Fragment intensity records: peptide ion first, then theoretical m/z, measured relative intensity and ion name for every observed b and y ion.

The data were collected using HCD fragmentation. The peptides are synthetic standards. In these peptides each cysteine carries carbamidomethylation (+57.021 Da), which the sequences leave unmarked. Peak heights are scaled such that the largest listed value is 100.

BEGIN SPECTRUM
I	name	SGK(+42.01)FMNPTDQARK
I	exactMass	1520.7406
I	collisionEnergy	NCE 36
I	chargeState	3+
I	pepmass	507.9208
145.061  15 (b2);
147.113  12 (y1);
315.166  95 (b3);
359.696  3 (y6++);
374.251  9 (y3);
408.222  55 (y7++);
462.235  18 (b4);
465.244  19 (y8++);
502.310  40 (y4);
530.764  7 (y9++);
593.275  8 (b5);
604.298  13 (y10++);
617.337  63 (y5);
707.318  5 (b6);
718.384  46 (y6);
815.437  100 (y7);
929.480  30 (y8);
1060.520  7 (y9)
END SPECTRUM

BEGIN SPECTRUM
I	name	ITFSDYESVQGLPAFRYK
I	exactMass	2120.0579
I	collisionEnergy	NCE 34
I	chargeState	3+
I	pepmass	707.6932
147.113  8 (y1);
215.139  24 (b2);
310.176  3 (y2);
391.221  14 (y6++);
466.277  6 (y3);
540.303  1 (y9++);
564.266  1 (b5);
613.346  8 (y4);
633.354  4 (y11++);
684.383  7 (y5);
697.875  3 (y12++);
779.407  7 (y13++);
781.436  100 (y6);
836.920  5 (y14++);
880.436  13 (y15++);
894.520  7 (y7);
951.541  34 (y8);
953.970  12 (y16++);
1004.494  7 (y17++);
1079.600  28 (y9);
1178.668  8 (y10);
1265.700  14 (y11);
1394.743  5 (y12);
1557.806  1 (y13);
1759.865  1 (y15)
END SPECTRUM

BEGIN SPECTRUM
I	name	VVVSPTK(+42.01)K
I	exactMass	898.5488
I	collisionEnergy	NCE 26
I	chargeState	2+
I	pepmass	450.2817
147.113  1 (y1);
199.144  51 (b2);
258.163  7 (y4++);
298.213  6 (b3);
301.679  1 (y5++);
317.218  4 (y2);
351.213  6 (y6++);
385.245  2 (b4);
418.266  2 (y3);
515.319  34 (y4);
602.351  43 (y5);
701.419  100 (y6);
800.488  7 (y7)
END SPECTRUM

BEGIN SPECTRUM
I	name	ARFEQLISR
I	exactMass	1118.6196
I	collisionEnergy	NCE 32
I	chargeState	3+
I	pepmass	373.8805
175.119  48 (y1);
188.121  2 (y3++);
228.146  25 (b2);
252.632  3 (b4++);
262.151  78 (y2);
316.661  1 (b5++);
375.235  100 (y3);
488.319  37 (y4);
504.257  58 (b4);
616.378  2 (y5);
632.315  46 (b5);
745.399  5 (b6)
END SPECTRUM

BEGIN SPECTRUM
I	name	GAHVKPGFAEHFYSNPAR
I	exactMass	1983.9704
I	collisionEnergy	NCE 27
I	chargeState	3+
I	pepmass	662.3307
175.119  15 (y1);
266.125  62 (b3);
365.193  38 (b4);
496.241  31 (y8++);
544.284  15 (y5);
566.288  38 (b11++);
639.823  31 (b12++);
707.347  54 (y6);
746.852  100 (y13++);
810.900  69 (y14++);
821.892  8 (b15++);
854.416  46 (y7);
860.434  31 (y15++);
991.474  8 (y8);
994.510  15 (b10)
END SPECTRUM

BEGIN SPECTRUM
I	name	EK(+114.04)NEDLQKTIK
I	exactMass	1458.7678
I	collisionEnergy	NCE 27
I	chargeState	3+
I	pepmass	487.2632
147.113  58 (y1);
260.197  12 (y2);
309.203  8 (y5++);
361.245  30 (y3);
365.745  98 (y6++);
372.188  11 (b2);
423.258  45 (y7++);
486.231  8 (b3);
487.779  20 (y8++);
489.340  60 (y4);
544.801  100 (y9++);
600.796  9 (b9++);
617.398  55 (y5);
657.338  9 (b10++);
665.870  18 (y10++);
730.300  27 (b5);
730.482  28 (y6);
843.384  6 (b6);
845.509  21 (y7);
971.443  8 (b7);
1088.595  8 (y9)
END SPECTRUM

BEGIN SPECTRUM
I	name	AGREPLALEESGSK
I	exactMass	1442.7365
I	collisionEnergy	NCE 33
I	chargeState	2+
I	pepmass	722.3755
129.066  4 (b2);
147.113  49 (y1);
234.145  54 (y2);
285.167  25 (b3);
291.166  54 (y3);
348.195  6 (b7++);
378.198  100 (y4);
404.737  11 (b8++);
414.210  36 (b4);
469.259  16 (b9++);
507.241  46 (y5);
511.262  4 (b5);
515.774  4 (y10++);
533.780  7 (b10++);
577.296  3 (b11++);
605.807  4 (b12++);
624.346  33 (b6);
636.284  34 (y6);
649.323  3 (b13++);
658.346  5 (y12++);
686.857  4 (y13++);
695.383  54 (b7);
749.368  21 (y7);
808.468  53 (b8);
820.405  23 (y8);
933.489  5 (y9);
937.510  64 (b9);
1030.542  34 (y10);
1066.553  64 (b10);
1153.585  21 (b11);
1159.584  12 (y11);
1210.606  28 (b12);
1297.638  26 (b13)
END SPECTRUM

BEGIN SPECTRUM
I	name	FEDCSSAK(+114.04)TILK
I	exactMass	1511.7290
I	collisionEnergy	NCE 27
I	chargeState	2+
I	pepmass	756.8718
147.113  34 (y1);
260.197  25 (y2);
277.118  66 (b2);
373.281  10 (y3);
392.145  38 (b3);
474.329  35 (y4);
552.176  17 (b4);
561.303  9 (y9++);
618.816  58 (y10++);
683.338  13 (y11++);
716.466  28 (y5);
787.504  47 (y6);
874.536  69 (y7);
961.568  78 (y8);
1039.415  12 (b8);
1121.598  36 (y9);
1236.625  100 (y10);
1253.547  17 (b10)
END SPECTRUM

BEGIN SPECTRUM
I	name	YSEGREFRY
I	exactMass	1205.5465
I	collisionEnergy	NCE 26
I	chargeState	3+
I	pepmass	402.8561
251.103  1 (b2);
414.212  10 (y6++);
478.733  22 (y7++);
485.251  2 (y3);
513.244  3 (b8++);
522.249  100 (y8++)
END SPECTRUM

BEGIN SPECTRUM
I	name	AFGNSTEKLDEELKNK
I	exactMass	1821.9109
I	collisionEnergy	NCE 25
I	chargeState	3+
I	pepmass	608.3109
219.113  17 (b2);
261.156  3 (y2);
276.134  3 (b3);
380.714  2 (y6++);
673.862  5 (y11++);
717.378  11 (y12++);
760.420  2 (y6);
774.399  8 (y13++);
802.910  100 (y14++);
875.447  2 (y7);
876.444  8 (y15++)
END SPECTRUM